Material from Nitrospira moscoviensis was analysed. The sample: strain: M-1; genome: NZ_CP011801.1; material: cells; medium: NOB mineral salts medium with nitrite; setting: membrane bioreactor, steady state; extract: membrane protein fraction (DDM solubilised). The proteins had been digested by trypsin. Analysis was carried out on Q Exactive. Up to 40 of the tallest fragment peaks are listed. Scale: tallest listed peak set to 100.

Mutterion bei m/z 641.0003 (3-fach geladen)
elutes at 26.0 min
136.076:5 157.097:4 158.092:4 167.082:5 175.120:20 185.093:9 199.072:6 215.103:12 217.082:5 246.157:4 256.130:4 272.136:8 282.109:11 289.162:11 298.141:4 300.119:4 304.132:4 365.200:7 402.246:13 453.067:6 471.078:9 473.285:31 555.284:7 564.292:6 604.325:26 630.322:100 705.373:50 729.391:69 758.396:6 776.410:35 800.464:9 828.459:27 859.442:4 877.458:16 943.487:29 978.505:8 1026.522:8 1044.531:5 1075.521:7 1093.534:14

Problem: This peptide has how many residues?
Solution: Residues: 18.

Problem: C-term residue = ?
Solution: The residue is arginine (R).

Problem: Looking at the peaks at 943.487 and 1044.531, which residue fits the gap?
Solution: The gap equals 101.044 and corresponds to threonine (T), which has a residue mass of 101.048.

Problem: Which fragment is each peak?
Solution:
- 175.120: y1
- 289.162: y2
- 402.246: y3
- 473.285: y4
- 604.325: y5
- 705.373: y6
- 776.410: y7
- 877.458: y8
- 978.505: y9
- 1093.534: y10
- 630.322: b6
- 729.391: b7
- 365.200: b7++
- 828.459: b8
- 943.487: b9
- 1044.531: b10
- 158.092: y1-NH3
- 272.136: y2-NH3
- 758.396: y7-H2O
- 859.442: y8-H2O
- 1075.521: y10-H2O
- 1026.522: b10-H2O
- 564.292: b11-H2O++
- 800.464: a8
- 199.072: internal TD-H2O
- 215.103: internal DV
- 217.082: internal TD
- 304.132: internal ATM

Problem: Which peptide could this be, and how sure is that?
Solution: RLSGTDVVDTTATMALNR [0.99]

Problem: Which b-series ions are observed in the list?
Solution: b6, b7, b8, b9 and b10.

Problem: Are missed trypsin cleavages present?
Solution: missed=1; after R1.

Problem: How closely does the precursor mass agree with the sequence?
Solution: Calculation gives m/z 640.9984, hence an error of +2.9 ppm.

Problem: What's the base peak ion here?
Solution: The ion observed at m/z 630.322 is b6. It represents the first 6 residues (RLSGTD), charge 1+.